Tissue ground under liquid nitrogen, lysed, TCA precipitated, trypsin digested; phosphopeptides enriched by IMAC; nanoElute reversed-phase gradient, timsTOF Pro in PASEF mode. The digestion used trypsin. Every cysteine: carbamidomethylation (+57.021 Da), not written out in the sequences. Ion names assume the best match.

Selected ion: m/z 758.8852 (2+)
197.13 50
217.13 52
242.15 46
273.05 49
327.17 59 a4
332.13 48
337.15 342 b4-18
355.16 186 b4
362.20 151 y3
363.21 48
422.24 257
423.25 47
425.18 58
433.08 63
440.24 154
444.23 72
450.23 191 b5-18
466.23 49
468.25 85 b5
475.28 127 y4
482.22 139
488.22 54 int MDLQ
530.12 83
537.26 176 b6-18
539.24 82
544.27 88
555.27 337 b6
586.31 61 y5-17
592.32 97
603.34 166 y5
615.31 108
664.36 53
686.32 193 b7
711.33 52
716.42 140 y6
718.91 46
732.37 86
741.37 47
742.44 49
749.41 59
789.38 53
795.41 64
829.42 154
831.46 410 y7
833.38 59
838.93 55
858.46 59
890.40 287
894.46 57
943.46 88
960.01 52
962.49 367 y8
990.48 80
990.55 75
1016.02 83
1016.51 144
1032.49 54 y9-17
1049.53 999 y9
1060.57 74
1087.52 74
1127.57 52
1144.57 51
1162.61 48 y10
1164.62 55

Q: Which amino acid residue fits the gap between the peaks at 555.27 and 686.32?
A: Here the gap is 131.05, a match for methionine (M) with its residue mass of 131.04.

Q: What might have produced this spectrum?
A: (pyro)-QVGSISMDLQLTNK
Match confidence: very strong, 99%
Close rivals: n/a